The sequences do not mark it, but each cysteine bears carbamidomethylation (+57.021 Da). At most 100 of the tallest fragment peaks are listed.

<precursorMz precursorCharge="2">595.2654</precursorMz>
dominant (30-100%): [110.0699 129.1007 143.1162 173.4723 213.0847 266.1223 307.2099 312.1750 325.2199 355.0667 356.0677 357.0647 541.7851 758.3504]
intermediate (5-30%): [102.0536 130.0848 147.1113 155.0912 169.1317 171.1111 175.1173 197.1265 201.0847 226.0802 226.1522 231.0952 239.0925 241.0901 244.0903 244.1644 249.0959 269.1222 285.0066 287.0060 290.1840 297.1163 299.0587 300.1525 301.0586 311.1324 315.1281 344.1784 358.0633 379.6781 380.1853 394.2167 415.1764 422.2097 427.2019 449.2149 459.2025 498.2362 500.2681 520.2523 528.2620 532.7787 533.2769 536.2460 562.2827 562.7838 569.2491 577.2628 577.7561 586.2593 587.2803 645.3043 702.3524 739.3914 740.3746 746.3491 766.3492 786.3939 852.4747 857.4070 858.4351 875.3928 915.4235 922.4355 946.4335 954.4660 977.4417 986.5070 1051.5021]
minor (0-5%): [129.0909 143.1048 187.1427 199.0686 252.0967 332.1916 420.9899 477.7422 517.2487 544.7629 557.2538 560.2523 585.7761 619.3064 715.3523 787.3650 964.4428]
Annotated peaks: 175.12 y1, 312.18 y2, 427.20 y3, 498.24 y4, 645.30 y5, 746.35 y6, 875.39 y7, 946.43 y8, 244.09 b2, 315.13 b3, 226.08 b2-H2O, 297.12 b3-H2O, 102.05 a1, 586.26 precursor-H2O(2+), 110.07 imm H
Call: ENAETFADHR
P(correct): 99%
Calculated monoisotopic mass: 1188.5160 Da
Bonds covered: 8 of 9
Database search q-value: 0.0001
Observed mass: 1188.516 Da

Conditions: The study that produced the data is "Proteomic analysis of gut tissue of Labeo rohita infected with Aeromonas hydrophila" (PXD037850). Organism(s): Labeo rohita. Conditions of this sample: material: intestine tissue; treatment: vehicle (PBS injection); time: 48 hours post infection. The peptides result from digestion with trypsin. Fragmentation was carried out by HCD, with Orbitrap Fusion as the instrument.